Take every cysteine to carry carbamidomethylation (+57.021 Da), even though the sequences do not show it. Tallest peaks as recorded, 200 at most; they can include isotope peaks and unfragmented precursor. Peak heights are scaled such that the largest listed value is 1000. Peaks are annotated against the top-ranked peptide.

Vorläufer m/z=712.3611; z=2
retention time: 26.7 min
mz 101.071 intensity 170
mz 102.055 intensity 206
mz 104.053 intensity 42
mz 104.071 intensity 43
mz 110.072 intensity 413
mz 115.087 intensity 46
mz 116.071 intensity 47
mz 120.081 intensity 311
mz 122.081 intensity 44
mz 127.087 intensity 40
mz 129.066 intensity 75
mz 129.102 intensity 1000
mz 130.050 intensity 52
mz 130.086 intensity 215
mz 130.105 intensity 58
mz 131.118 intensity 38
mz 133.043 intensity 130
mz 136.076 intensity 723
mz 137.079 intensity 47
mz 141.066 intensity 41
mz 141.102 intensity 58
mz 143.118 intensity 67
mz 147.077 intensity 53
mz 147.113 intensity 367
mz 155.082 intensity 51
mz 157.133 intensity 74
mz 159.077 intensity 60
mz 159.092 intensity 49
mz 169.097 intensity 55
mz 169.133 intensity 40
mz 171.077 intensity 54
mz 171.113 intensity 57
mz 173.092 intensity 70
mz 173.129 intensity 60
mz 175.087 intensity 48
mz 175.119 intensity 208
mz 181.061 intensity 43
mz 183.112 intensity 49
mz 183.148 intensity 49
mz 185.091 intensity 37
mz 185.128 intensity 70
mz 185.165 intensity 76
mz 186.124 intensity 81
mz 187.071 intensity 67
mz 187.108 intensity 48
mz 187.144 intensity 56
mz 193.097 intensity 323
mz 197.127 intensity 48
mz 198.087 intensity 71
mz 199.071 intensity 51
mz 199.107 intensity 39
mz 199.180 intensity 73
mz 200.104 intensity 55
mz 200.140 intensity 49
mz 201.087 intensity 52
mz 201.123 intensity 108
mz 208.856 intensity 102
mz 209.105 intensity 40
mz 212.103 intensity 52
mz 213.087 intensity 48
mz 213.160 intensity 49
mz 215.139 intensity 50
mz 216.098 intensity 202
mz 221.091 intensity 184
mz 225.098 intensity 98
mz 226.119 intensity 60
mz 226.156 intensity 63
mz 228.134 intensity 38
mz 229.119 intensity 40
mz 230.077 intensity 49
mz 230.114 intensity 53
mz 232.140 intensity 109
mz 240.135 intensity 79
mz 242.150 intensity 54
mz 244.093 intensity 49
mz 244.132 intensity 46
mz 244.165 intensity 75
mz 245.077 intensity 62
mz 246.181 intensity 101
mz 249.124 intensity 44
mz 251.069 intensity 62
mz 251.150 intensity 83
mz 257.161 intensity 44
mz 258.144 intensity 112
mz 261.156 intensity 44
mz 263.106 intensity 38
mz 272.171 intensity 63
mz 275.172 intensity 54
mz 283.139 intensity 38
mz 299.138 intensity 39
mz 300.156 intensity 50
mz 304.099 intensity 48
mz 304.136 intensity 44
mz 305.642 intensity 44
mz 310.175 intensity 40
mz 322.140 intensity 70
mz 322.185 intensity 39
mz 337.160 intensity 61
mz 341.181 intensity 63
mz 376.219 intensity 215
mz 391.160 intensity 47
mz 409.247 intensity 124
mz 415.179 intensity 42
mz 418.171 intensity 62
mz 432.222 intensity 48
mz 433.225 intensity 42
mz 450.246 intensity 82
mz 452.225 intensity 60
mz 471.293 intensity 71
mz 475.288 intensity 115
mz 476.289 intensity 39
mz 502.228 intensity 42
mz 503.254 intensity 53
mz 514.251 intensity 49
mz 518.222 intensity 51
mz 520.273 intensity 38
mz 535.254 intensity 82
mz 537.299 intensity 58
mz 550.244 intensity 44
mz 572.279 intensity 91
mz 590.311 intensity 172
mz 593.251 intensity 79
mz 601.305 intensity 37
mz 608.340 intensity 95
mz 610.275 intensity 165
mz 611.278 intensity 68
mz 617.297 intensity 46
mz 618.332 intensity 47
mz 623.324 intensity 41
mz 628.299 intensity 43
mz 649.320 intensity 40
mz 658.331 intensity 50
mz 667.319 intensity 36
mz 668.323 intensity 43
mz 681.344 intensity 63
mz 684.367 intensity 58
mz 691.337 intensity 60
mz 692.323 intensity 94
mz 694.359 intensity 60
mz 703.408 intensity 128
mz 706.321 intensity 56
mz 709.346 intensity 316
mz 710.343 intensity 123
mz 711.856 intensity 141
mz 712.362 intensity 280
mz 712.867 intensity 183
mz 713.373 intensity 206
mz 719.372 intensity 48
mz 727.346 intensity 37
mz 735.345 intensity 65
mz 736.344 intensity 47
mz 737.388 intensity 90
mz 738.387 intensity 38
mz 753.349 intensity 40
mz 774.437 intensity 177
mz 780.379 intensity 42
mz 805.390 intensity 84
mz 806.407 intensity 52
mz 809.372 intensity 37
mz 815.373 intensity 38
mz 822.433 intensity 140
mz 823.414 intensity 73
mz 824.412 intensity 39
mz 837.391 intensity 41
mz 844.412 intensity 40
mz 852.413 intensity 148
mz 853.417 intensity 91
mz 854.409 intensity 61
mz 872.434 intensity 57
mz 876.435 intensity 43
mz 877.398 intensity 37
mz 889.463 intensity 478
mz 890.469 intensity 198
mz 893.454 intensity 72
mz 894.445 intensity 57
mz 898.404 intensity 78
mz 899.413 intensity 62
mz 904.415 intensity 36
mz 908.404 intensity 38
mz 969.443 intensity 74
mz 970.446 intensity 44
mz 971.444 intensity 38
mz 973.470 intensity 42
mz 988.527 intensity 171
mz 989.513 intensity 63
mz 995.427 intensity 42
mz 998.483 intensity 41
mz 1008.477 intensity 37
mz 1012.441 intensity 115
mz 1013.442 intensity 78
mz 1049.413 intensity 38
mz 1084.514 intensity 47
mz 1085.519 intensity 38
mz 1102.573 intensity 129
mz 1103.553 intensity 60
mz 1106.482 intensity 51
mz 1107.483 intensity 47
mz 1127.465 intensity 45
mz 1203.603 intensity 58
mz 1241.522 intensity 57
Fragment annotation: 101.071 imm Q, 129.102 y1-H2O, 130.086 y1-NH3, 130.105 y1-H2O isotope, 136.076 imm Y, 137.079 imm Y isotope, 147.113 y1, 193.097 a2, 221.091 b2, 257.161 y2-H2O, 258.144 y2-NH3, 275.172 y2, 300.156 internal DAL, 322.140 b3, 376.219 y3, 418.171 b4-H2O, 475.288 y4, 476.289 y4 isotope, 518.222 b5-NH3, 535.254 b5, 590.311 y5, 703.408 y6, 712.362 precursor 2+, 712.867 precursor 2+ isotope, 713.373 precursor 2+ 2nd isotope, 774.437 y7, 872.434 y8-NH3, 889.463 y8, 890.469 y8 isotope, 988.527 y9, 1102.573 y10
Top hit: GYTNVDALDVTQK
Certainty: 90%
Calculated mass: 1422.6991 Da
Precursor error: +6.0 ppm
Matched intensity: 35%
Bond coverage: 11 of 12
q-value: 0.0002
Apparently also in the isolation window: QAHLCVLANNCDEAQYVK [z=3] - 200.104 b2, 246.181 y2, 337.160 b3, 409.247 y3, 450.246 b4, 608.340 y5, 610.275 b5, 709.346 b6, 737.388 y6, 822.433 b7, 852.413 y7, 1012.441 y8

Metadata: Origin (species): Pocillopora acuta. Peptides were produced with trypsin as the protease. Fragment spectra were generated by HCD and measured on Q Exactive HF.